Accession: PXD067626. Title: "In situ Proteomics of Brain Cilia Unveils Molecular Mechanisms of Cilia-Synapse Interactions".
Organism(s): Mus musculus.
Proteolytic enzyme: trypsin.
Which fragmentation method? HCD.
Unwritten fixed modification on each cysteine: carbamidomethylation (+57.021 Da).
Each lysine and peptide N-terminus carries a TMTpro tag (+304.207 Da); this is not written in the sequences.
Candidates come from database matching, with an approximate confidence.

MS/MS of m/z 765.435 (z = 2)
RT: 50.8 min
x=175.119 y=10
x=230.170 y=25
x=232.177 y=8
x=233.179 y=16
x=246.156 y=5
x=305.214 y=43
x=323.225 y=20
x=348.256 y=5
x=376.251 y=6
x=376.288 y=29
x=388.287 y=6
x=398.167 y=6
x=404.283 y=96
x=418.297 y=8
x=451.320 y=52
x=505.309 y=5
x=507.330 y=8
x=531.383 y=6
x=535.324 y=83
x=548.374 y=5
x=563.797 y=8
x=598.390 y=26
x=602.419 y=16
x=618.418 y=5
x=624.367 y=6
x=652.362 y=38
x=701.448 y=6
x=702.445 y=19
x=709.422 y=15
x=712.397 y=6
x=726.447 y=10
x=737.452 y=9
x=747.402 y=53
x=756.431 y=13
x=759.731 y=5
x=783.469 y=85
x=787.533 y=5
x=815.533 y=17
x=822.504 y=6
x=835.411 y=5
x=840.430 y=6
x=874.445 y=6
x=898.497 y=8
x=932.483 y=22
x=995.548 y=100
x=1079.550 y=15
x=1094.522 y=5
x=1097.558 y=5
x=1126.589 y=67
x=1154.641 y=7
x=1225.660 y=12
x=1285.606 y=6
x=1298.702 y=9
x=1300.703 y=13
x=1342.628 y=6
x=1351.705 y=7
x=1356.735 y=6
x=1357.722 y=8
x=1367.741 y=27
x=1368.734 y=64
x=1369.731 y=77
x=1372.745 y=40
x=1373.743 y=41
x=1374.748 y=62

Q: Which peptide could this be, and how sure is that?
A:
  VMPDGQFK, probability 0.99

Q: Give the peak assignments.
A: 995.548 [y6], 404.283 [b1], 783.469 [y4], 535.324 [b2], 1126.589 [y7], 747.402 [b4], 451.320 [y1], 305.214 [tag ion], 376.288 [a1], 598.390 [y2], 932.483 [b6], 1079.550 [b7], 709.422 [y3-NH3], 756.431 [precursor-H2O++], 726.447 [y3], 898.497 [y5], 563.797 [y7++], 507.330 [a2], 398.167 [int PDGQ]

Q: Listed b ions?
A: b1, b2, b4, b6 and b7.

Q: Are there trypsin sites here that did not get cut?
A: Missed cleavages: none.